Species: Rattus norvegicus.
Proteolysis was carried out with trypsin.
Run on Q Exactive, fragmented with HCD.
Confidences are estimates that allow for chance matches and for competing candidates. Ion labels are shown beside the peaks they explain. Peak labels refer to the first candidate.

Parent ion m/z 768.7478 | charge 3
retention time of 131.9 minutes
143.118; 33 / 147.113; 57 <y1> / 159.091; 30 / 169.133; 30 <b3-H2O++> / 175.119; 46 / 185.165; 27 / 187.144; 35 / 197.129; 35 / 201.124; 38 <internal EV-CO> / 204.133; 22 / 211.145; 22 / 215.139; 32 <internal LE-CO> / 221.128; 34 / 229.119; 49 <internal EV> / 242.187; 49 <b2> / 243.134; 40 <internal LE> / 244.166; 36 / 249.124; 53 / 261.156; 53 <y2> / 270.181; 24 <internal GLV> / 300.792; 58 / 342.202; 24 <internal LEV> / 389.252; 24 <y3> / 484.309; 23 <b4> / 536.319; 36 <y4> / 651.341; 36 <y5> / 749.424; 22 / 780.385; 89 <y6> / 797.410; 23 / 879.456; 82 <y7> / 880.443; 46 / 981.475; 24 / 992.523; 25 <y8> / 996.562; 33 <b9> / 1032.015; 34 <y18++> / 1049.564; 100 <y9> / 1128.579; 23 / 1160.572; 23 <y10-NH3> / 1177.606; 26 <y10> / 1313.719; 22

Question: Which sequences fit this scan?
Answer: LKLEVELGNMQGLVEDFKNK
Probability: 0.99
Also possible: nothing close

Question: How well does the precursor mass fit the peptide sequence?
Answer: A theoretical m/z of 768.7471 puts the error at +0.9 ppm.